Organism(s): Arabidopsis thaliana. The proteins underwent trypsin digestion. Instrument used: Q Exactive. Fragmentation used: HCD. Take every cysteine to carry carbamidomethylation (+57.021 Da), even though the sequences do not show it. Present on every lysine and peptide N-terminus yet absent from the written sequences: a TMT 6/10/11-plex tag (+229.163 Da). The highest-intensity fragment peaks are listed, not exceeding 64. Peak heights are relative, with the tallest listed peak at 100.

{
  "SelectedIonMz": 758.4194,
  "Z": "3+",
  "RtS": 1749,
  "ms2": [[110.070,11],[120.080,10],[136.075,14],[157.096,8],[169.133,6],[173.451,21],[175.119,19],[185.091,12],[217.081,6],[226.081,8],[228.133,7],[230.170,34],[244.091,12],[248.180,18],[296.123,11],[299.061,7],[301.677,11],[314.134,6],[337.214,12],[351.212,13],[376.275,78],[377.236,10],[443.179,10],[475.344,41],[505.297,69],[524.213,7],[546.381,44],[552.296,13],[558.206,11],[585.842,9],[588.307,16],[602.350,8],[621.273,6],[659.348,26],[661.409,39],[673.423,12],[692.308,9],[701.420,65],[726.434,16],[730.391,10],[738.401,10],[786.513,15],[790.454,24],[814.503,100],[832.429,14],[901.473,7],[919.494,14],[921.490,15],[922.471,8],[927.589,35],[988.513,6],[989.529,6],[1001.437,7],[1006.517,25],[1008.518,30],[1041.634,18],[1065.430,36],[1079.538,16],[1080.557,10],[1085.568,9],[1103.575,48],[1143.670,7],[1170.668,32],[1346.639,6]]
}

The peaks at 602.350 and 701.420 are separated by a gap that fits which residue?
The spacing of 99.070 matches valine (V), whose residue mass is 99.068.

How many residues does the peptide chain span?
16 amino acid residues.

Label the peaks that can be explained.
mz,ion
376.28,y1 +K
475.34,y2 +V
546.38,y3 +A
661.41,y4 +D
790.45,y5 +E
919.49,y6 +E
1006.52,y7 +S
1103.58,y8 +P
552.30,y8^2
377.24,b1 +F
505.30,b2 +Q
602.35,b3 +P
701.42,b4 +V
814.50,b5 +L
927.59,b6 +I
1041.63,b7 +N
1170.67,b8 +E
901.47,y6-H2O
988.51,y7-H2O
1085.57,y8-H2O
673.42,a4
157.10,PS-CO internal
185.09,PS internal
217.08,SE internal
226.08,NE-H2O internal
228.13,IN internal
244.09,NE internal
296.12,EPS-H2O internal
314.13,EPS internal
443.18,EPSE internal
558.21,PSEED internal
120.08,F immonium
230.17,intact tag

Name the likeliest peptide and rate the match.
FQPVLINEPSEEDAVK
Est. probability: 0.99